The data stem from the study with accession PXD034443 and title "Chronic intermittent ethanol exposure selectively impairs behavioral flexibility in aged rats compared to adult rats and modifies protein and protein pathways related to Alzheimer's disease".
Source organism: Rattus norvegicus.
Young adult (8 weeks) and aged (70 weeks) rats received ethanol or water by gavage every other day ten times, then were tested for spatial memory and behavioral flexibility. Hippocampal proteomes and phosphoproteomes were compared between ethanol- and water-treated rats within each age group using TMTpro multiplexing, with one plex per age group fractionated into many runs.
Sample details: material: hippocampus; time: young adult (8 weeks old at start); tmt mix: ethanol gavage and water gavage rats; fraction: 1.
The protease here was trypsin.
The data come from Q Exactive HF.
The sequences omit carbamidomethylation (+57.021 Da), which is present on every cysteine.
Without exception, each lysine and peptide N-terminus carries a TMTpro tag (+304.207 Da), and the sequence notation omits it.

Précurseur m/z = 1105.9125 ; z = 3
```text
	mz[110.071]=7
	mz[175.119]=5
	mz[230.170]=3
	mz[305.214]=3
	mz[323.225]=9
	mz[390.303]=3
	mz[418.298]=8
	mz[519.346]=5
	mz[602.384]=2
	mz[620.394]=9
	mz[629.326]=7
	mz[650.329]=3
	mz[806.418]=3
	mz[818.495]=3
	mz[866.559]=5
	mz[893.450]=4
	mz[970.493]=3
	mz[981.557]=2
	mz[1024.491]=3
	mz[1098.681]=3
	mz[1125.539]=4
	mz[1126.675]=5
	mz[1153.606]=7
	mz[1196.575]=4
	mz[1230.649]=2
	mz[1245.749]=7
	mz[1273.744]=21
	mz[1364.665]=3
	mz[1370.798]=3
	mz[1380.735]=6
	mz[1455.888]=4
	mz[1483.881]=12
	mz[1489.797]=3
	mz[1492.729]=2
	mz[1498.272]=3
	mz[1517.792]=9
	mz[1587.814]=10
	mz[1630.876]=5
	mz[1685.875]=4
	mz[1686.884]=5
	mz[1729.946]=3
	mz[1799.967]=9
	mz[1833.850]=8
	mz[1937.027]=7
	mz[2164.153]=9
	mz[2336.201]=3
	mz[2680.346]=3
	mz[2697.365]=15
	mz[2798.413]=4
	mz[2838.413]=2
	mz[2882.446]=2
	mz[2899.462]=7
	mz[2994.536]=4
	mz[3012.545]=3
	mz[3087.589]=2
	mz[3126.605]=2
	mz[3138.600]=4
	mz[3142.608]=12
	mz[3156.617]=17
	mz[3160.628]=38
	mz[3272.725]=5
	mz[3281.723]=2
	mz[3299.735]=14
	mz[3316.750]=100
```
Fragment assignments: 175.119 y1 +R | 629.326 y5 | 970.493 y8 +QNV | 1230.649 y10 +FI | 866.559 b2 +EK | 1126.675 b4 +PY | 1273.744 b5 +F | 1370.798 b6 +P | 1483.881 b7 +I | 1098.681 a4 | 1245.749 a5 | 1455.888 a7 | 305.214 tag ion
Best match: EKPYFPIPEDCTFIQNVPLEDR
Confidence in the match: 90%
Close rivals: none in contention
Elemental formula: C139[13C]14H233N31[15N]4O44S
Calculated mass: 3314.7142 Da
Error: +0.4 ppm
Share of listed intensity explained: 17%
Backbone bonds with an ion: 9 of 21
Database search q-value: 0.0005
From protein: Heterogeneous nuclear ribonucleoprotein U (Hnrnpu, Q6IMY8)
Position in protein: 437-458
Neutral mass: 3314.716 Da
Residues the ladder does not order: E1-K2, P3-Y4, P8-T12, F13-I14, Q15-V17, P18-D21